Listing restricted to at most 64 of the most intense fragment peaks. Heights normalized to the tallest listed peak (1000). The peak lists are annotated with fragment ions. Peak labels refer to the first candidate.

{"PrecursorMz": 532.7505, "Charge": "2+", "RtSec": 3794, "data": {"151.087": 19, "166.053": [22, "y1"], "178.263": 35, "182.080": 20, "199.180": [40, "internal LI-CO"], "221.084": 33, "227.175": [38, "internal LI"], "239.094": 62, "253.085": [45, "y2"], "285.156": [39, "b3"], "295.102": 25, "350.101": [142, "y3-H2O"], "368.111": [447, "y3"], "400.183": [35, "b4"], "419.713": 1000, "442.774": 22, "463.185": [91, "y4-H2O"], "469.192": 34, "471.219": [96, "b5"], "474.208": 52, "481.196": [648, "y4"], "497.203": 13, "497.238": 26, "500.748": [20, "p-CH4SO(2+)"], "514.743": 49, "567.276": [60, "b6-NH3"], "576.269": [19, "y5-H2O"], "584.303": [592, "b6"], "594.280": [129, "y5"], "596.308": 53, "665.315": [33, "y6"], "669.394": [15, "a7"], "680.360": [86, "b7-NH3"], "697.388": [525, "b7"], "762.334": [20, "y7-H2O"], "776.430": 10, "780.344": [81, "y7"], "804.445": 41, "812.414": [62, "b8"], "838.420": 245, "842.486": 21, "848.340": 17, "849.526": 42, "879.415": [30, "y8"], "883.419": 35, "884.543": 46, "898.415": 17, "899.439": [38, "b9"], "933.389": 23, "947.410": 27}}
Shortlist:
1. NAVDALIDSM(+15.99) [very strong, 99%]
PTMs: oxidation on M10
Formula: C43H73N11O18S
Calculated mass: 1063.4856 Da
Precursor mass error: +0.8 ppm
Explained intensity: 63%
Source protein: X-ray repair cross-complementing protein 5 (XRCC5, P13010)

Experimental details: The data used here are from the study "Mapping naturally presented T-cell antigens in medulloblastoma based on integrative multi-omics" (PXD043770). The sample under study is from Homo sapiens. The sample: material: brain tumor tissue; clinical group: medulloblastoma; extract: HLA class I immunoprecipitation (W6/32). The samples were not digested with a protease. Acquisition: CID on Orbitrap Fusion Lumos.